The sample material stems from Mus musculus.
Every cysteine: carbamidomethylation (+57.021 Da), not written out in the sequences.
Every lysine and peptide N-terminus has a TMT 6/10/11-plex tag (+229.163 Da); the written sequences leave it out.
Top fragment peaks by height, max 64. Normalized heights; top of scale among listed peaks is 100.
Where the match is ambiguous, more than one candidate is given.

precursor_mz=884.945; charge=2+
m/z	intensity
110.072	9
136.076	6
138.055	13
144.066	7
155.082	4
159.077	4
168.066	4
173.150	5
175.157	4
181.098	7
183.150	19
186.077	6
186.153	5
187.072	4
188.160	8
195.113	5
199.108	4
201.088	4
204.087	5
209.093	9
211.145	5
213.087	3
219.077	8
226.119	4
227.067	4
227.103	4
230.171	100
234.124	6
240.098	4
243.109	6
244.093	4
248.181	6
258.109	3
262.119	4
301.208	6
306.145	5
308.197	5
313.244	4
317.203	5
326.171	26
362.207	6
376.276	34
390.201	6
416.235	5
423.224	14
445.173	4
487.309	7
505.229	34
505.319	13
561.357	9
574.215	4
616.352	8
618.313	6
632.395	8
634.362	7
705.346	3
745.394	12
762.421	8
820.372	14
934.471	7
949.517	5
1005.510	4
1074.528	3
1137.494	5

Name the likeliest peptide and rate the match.
CDISN[Deamidated]STEAGQK [secure, 99%]

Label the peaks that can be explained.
[(230.17, "whole tag"), (240.10, "int EAG-H2O"), (258.11, "int EAG"), (362.21, "a1"), (376.28, "y1"), (390.20, "b1"), (487.31, "y2-NH3"), (505.23, "b2"), (561.36, "y3"), (618.31, "b3"), (632.40, "y4"), (705.35, "b4"), (820.37, "b5"), (949.52, "y7"), (1137.49, "b8")]

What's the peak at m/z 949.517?
The peak at m/z 949.517 belongs to y7, i.e. the last 7 residues (STEAGQK), charge 1+.

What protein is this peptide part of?
Angiotensin-converting enzyme 2 (Ace2, Q8R0I0), residues 542 to 553.

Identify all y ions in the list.
y1, y3, y4 and y7.